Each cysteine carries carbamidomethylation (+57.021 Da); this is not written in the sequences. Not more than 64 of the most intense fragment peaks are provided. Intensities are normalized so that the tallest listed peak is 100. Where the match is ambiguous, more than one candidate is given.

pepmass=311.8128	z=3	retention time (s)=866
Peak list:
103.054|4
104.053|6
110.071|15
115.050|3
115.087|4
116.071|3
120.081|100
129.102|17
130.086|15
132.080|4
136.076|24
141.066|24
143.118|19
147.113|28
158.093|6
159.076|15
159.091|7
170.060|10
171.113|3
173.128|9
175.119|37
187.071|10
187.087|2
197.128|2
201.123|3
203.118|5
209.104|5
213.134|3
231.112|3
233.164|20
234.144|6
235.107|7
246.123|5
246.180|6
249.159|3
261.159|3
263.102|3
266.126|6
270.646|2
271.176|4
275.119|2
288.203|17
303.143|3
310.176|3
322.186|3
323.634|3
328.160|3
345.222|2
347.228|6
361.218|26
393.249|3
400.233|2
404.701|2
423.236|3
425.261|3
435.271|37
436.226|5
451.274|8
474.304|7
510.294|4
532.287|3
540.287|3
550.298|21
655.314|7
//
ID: FMDDHLR (99%)
Chemical formula: C40H60N12O12S
Calculated mass: 932.4174 Da
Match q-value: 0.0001
Observed mass: 932.417 Da
Ions assigned:
- 120.081: immonium F
- 175.119: y1
- 288.203: y2
- 110.071: immonium H
- 655.314: y5
- 158.093: y1-NH3
- 104.053: immonium M
- 271.176: y2-NH3
- 213.134: y3(2+)
- 425.261: y3
- 540.287: y4
- 328.160: y5(2+)
- 270.646: y4(2+)

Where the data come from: Taxon: Arabidopsis thaliana. The sample: material: anthers; time: flower stage 12-15; genotype: wild type; extract: anti-FLAG immunoprecipitation. Enzymatic digestion was performed using trypsin. Note that the data were acquired on LTQ with HCD fragmentation.